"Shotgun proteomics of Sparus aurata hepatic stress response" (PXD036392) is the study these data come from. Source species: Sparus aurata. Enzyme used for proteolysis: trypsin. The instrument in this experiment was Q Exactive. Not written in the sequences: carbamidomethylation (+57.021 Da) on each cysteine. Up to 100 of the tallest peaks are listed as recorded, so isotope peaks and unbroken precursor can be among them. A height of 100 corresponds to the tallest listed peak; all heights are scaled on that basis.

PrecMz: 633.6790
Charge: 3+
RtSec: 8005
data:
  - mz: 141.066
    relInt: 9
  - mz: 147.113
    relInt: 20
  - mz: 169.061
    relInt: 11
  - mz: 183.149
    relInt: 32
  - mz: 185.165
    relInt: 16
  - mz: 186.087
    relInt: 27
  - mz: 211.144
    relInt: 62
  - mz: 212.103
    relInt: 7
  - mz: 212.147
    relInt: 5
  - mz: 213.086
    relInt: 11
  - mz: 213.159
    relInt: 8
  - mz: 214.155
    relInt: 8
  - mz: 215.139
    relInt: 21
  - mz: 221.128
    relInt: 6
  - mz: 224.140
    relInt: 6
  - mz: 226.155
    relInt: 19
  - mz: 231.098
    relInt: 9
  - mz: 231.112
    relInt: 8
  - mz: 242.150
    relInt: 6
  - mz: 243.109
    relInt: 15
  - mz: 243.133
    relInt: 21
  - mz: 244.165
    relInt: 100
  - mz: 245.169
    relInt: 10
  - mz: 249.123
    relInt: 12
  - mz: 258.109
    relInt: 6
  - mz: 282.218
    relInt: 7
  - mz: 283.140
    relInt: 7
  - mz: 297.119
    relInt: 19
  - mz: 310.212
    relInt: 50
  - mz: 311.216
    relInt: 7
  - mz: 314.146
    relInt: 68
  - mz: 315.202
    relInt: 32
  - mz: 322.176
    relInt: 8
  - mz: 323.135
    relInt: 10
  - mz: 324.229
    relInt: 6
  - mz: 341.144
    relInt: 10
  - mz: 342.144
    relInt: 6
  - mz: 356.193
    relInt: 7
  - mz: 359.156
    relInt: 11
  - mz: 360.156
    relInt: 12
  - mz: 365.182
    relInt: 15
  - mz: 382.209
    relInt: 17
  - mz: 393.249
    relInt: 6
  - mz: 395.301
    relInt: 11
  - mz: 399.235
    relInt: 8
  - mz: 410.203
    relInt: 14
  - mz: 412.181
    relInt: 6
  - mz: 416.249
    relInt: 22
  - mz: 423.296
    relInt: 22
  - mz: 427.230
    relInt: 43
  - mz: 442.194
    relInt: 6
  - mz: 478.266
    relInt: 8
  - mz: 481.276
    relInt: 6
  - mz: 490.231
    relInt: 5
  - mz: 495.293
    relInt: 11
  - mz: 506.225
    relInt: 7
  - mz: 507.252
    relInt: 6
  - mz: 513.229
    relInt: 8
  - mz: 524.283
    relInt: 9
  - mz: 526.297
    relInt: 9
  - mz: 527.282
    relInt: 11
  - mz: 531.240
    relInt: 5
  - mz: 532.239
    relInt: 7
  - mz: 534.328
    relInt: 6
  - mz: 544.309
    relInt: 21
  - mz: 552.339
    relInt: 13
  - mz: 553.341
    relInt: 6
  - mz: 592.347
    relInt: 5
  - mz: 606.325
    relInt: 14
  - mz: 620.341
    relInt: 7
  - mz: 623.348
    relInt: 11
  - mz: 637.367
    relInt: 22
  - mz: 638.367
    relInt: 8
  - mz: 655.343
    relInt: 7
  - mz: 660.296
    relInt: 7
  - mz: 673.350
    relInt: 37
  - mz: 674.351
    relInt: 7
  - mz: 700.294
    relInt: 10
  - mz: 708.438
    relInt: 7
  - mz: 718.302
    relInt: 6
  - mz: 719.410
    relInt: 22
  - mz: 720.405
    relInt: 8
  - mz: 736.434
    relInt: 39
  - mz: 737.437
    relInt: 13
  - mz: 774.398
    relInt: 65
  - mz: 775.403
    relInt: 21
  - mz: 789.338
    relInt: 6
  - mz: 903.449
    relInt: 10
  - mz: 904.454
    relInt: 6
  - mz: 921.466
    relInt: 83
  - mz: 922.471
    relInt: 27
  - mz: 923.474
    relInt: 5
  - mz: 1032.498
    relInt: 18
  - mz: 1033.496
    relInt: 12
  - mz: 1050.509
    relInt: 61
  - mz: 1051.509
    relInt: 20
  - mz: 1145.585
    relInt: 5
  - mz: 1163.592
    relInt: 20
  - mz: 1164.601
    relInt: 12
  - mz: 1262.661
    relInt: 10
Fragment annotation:
y2	244.165
y8	921.466
b3	314.146
y7	774.398
int(LP)	211.144
y9	1050.509
int(PLV)	310.212
b4	427.230
b7	736.434
y6	673.350
y3	315.202
int(LP-CO)	183.149
b2	186.087
y8 iso1	922.471
b6	637.367
b7-NH3	719.410
y4	416.249
int(LPLV)	423.296
int(IE)	243.133
y5	544.309
int(IE-CO)	215.139
y7 iso1	775.403
y1	147.113
y9 iso1	1051.509
y10	1163.592
b3-NH3	297.119
y2-H2O	226.155
y9-H2O	1032.498
int(LV-CO)	185.165
int(NQ)	243.109
b4-NH3	410.203
b7 iso1	737.437
int(PLVIE)	552.339
y9-H2O iso1	1033.496
int(FT)	249.123
y10 iso1	1164.601
y5-NH3	527.282
int(TEQ)	359.156
b2-NH3	169.061
int(TE-H2O)	213.086
y2 iso1	245.169
int(TEQ-H2O)	341.144
y11	1262.661
y8-H2O	903.449
int(TE)	231.098
b5	524.283
y5-H2O	526.297
a4	399.235
int(LV)	213.159
int(QL-CO)	214.155
b6 iso1	638.367
int(FT-H2O)	231.112
y6 iso1	674.351
int(FTEQ)	506.225
y6-H2O	655.343
b6-NH3	620.341
int(PLV) iso1	311.216
a7	708.438
int(NQL)	356.193
int(FT-CO)	221.128
int(PLVIE) iso1	553.341
b5-NH3	507.252
int(LPL)	324.229
int(QL)	242.150
y8-H2O iso1	904.454
int(EQ)	258.109
int(LP) iso1	212.147
y8 iso2	923.474
y10-H2O	1145.585
Interpretation: ANQLPLVIEFTEQTAPK
ID confidence: 99%
Monoisotopic mass: 1898.0149 Da
Precursor mass error: +0.1 ppm
Cleavages seen: 15 of 16
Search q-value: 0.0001
Organism: Sparus aurata
Order not shown by the fragments: A1-N2